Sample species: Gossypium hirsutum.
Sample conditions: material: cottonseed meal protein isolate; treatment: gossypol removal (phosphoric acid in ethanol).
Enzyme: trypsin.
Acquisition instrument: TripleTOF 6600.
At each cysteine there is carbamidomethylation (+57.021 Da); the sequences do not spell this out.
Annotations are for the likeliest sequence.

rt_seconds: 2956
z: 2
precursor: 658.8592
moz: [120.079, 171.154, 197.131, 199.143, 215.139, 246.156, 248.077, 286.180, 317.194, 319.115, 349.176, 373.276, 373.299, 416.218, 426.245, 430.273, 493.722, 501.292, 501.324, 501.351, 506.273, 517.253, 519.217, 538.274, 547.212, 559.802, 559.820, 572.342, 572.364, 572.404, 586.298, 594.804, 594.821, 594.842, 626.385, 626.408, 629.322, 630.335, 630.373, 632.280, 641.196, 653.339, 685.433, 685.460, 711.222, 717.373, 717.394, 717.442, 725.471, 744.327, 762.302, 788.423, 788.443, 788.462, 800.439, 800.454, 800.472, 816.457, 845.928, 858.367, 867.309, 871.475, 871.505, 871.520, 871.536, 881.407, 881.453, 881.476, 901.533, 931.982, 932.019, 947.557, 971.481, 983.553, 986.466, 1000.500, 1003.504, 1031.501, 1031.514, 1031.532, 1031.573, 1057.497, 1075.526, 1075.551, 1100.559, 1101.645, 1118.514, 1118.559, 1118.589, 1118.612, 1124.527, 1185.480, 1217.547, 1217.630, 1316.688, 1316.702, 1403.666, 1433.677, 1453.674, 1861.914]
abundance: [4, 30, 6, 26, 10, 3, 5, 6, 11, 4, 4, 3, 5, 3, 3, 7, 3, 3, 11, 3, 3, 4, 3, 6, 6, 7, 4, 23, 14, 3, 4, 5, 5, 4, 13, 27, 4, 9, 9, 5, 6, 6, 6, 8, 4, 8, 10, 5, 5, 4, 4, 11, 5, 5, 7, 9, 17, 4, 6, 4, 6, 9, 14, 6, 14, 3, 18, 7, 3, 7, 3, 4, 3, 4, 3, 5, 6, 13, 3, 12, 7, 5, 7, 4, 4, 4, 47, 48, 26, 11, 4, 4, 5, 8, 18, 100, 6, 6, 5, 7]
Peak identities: 1316.702 parent, 1118.559 y(11), 199.143 b(2), 572.342 y(6), 871.505 y(9), 1031.532 y(10), 501.324 y(5), 317.194 y(3), 800.454 y(8), 1217.630 y(12), 430.273 y(4), 685.433 y(7), 286.180 b(3), 1000.500 b(10), 632.280 b(6), 517.253 b(5), 1100.559 y(11)-H2O, 246.156 y(2)
Hits:
#1 VVSCADIAALAAR (confidence 0.90)
PTMs: only the fixed ones; Monoisotopic mass: 1315.6918 Da; Precursor error: +9.1 ppm; Explained intensity: 33%; Cleavages seen: 11 of 12; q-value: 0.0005; Protein: Peroxidase (LOC107889645, A0A1U8HUE4); Location: 128-140; Measured neutral mass: 1315.704 Da